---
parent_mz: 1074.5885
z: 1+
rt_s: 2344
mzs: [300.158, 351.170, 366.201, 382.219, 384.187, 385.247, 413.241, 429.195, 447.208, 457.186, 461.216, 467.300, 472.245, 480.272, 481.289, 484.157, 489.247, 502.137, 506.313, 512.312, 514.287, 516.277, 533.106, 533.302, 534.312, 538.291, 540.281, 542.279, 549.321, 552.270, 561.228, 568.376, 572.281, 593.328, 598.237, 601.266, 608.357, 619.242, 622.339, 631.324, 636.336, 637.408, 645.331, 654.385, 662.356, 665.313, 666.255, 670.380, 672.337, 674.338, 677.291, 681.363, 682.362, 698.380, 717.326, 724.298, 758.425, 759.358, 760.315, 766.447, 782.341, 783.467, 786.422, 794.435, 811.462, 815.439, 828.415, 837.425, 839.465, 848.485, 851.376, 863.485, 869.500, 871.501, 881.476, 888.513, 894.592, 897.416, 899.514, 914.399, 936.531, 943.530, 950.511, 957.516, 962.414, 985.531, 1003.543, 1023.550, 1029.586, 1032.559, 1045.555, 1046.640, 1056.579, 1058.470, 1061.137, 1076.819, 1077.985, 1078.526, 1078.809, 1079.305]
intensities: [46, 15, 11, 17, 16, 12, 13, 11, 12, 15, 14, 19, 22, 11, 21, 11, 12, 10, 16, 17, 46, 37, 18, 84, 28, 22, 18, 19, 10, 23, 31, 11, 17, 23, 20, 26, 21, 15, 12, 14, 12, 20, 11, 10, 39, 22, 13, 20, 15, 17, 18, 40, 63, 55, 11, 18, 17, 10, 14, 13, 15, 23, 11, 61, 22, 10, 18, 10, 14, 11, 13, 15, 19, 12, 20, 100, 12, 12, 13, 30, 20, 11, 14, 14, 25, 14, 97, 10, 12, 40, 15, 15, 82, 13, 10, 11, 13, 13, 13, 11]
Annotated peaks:
y5: 533.30
y6: 662.36
y8: 888.51
b3: 300.16
b4: 413.24
b5: 542.28
b6: 698.38
b7: 811.46
b9: 985.53
y5-NH3: 516.28
y6-NH3: 645.33
y8-NH3: 871.50
b6-NH3: 681.36
b7-NH3: 794.44
b8-NH3: 881.48
a4: 385.25
a5: 514.29
a6: 670.38
a7: 783.47
p-H2O: 1056.58
int LLER: 512.31
y5 iso1: 534.31
Assignment: GELLERLSSA
How sure: very strong
Mass error: +8.9 ppm; Share of listed intensity explained: 37%; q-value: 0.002; From protein: Centromere/kinetochore protein zw10 homolog (ZW10, O43264); Location: 598-607; Protein's organism: Homo sapiens; Observed mass: 1073.581 Da; Residues the ladder does not order: G1-E2

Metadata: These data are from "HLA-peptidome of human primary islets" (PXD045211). The sample under study is from Homo sapiens. The sample: material: pancreatic islets; clinical group: non-diabetic donor; treatment: none (untreated); extract: HLA class I-bound peptides (W6/32 immunoprecipitation). The analysis was done without digesting the sample with a protease. The instrument in this experiment was timsTOF SCP.